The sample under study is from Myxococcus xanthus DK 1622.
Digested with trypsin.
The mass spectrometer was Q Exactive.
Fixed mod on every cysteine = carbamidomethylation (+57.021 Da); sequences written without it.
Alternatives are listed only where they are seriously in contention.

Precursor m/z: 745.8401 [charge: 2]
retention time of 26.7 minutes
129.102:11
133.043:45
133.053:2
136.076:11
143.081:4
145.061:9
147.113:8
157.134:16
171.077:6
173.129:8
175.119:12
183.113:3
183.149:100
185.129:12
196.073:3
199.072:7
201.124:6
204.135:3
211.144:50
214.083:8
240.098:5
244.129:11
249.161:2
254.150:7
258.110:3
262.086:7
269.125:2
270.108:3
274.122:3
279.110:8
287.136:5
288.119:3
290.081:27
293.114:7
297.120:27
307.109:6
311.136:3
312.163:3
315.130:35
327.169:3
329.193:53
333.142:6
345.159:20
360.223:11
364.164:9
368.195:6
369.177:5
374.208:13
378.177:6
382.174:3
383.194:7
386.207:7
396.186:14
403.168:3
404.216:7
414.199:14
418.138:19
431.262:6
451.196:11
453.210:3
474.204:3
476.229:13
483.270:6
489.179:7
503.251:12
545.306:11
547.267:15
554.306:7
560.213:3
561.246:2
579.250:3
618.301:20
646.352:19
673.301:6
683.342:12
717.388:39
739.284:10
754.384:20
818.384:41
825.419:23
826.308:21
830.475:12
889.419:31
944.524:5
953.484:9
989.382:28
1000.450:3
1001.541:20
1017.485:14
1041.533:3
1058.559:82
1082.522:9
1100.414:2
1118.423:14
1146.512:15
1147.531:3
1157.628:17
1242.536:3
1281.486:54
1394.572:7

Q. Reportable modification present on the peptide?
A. Yes, specifically oxidation on M11.

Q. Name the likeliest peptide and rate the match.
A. {"ALCEQAAEAAM[Oxidation]PGR": 0.99}

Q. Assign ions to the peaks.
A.
| m/z | ion |
|---|---|
| 133.043 | immonium C(cam) |
| 157.134 | a2 |
| 175.119 | y1 |
| 185.129 | b2 |
| 312.163 | y3-NH3 |
| 329.193 | y3 |
| 345.159 | b3 |
| 403.168 | LCE internal |
| 418.138 | CEQ internal |
| 474.204 | b4 |
| 476.229 | y4 |
| 483.270 | y5-CH4SO |
| 489.179 | CEQA internal |
| 547.267 | y5 |
| 554.306 | y6-CH4SO |
| 618.301 | y6 |
| 673.301 | b6 |
| 754.384 | y8-CH4SO |
| 818.384 | y8 |
| 825.419 | y9-CH4SO |
| 889.419 | y9 |
| 953.484 | y10-CH4SO |
| 1000.450 | y10-NH3 |
| 1017.485 | y10 |
| 1082.522 | y11-CH4SO |
| 1146.512 | y11 |
Probable second peptide in the scan: GSSTVGGNIATNAGGVK, charge 2, m/z 745.38; its peaks: b2 145.061, y1 147.113, b4 333.142, y4 360.223, y5 431.262, y6 545.306, y7 646.352, y8 717.388, y9 830.475, y11 1001.541, y12 1058.559, y13 1157.628